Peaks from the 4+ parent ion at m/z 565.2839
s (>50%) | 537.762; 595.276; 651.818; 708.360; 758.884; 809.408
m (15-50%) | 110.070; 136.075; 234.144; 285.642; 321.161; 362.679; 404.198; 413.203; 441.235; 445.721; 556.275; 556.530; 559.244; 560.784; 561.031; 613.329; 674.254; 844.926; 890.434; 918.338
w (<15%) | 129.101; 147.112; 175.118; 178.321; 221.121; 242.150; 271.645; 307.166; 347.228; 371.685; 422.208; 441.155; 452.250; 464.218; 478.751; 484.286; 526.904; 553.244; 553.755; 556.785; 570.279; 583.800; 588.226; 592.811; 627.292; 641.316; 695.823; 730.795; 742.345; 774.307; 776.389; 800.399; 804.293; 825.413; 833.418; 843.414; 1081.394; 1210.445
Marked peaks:
ion	m/z
imm(H)	110.070
y1	175.118
b3++	221.121
b4++	285.642
b5++	321.161
b6-H2O++	362.679
b6++	371.685
b7-H2O++	413.203
b7++	422.208
b3	441.235
b8++	478.751
y8++	537.762
precursor-H2O++++	560.784
precursor-NH3++++	561.031
b4	570.279
b10-H2O++	583.800
b10++	592.811
y9++	595.276
b5	641.316
y10++	651.818
y11++	708.360
y12++	758.884
y13-H2O++	800.399
y13++	809.408
b7	843.414
y14++	844.926
Best match: RFHEATTLIDNREEEIER - near certain
Mods: none
Elemental formula: C95H152N30O34
Monoisotopic mass: 2257.1087 Da
Error: -1.0 ppm
Explained intensity: 64%
Backbone bonds with an ion: 9 of 17
Likely co-fragmented peptide: DGMHFSEGGYEHISK (3+, m/z 565.25): y1 147.112, y2 234.144, y3 347.228, b4 441.155, y4 484.286, b5 588.226, y5 613.329, y6 776.389, b7 804.293, y7 833.418, y8 890.434, b9 918.338, b11 1210.445

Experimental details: The study's record names Yarrowia lipolytica and Rhodotorula toruloides. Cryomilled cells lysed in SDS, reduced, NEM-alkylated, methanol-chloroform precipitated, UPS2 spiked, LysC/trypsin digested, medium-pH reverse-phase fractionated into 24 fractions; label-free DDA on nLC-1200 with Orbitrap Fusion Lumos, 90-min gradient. Sample conditions: strain: IFO0880; material: cells; method: label-free data-dependent acquisition, Orbitrap Fusion Lumos. enzyme=trypsin. Fragmentation type: HCD.